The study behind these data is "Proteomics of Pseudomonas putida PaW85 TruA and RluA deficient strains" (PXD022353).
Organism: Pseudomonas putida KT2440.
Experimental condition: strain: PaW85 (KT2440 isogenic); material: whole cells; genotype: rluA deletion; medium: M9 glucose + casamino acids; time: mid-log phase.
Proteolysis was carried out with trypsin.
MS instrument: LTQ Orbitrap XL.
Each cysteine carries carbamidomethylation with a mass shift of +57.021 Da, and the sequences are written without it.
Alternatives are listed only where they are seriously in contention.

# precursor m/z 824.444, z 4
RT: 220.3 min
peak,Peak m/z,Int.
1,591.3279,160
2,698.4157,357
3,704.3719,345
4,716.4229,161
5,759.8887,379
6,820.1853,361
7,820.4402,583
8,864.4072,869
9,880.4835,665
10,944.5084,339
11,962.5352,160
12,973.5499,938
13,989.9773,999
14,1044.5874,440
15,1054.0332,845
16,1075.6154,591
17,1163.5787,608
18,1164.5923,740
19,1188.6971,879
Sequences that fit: {"RVLTVEYTLLKDVNDQPEHAAQMIELLR": 0.90}
Theoretical neutral mass: 3293.7442 Da
Bonds covered: 11 of 27
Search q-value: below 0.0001
Protein's organism: Pseudomonas putida
Fragment assignments: y10(2+) (591.3279); b6 (698.4157); y12(2+) (704.3719); b12(2+) (716.4229); y13-NH3(2+) (759.8887); precursor-NH3(4+) (820.1853); precursor-NH3(4+) M+1 (820.4402); b15(2+) (880.4835); b16(2+) (944.5084); b8 (962.5352); y8 (973.5499); y17(2+) (989.9773); y9 (1044.5874); y18(2+) (1054.0332); b9 (1075.6154); b10 (1188.6971)